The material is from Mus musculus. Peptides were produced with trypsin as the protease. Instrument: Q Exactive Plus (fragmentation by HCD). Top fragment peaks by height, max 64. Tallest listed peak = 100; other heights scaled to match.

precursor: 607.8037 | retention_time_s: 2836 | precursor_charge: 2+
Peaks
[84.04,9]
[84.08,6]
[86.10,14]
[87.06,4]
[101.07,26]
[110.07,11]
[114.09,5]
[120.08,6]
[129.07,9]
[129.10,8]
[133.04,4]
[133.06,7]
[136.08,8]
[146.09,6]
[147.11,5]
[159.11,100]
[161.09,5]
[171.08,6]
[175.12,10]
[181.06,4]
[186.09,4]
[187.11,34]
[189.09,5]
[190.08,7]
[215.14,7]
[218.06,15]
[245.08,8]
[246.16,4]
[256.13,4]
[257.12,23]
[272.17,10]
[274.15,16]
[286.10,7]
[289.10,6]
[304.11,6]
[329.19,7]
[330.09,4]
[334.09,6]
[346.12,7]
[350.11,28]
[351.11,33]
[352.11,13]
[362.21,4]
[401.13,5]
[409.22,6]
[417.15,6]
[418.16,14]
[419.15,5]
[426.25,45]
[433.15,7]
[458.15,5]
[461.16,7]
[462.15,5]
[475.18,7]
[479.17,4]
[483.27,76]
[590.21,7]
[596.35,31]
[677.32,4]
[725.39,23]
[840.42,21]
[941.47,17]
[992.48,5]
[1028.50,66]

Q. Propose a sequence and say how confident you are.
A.
1) SVSTDELGPPGR - 99%

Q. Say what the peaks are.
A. immonium E-H2O = 84.04; immonium L/I = 86.10; a2 = 159.11; internal-ST-CO = 161.09; internal-ST-H2O = 171.08; y1 = 175.12; b2 = 187.11; internal-ST = 189.09; internal-DE = 245.08; b3-H2O = 256.13; internal-STD-H2O = 286.10; internal-STD = 304.11; y3 = 329.19; y4-NH3 = 409.22; y4 = 426.25; internal-STDE = 433.15; y5 = 483.27; y6 = 596.35; y7 = 725.39; y8 = 840.42; y9 = 941.47; y10 = 1028.50

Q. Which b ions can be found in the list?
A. b2.

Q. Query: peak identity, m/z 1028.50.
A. Assignment for m/z 1028.50: y10, i.e. the last 10 residues (STDELGPPGR), charge 1+.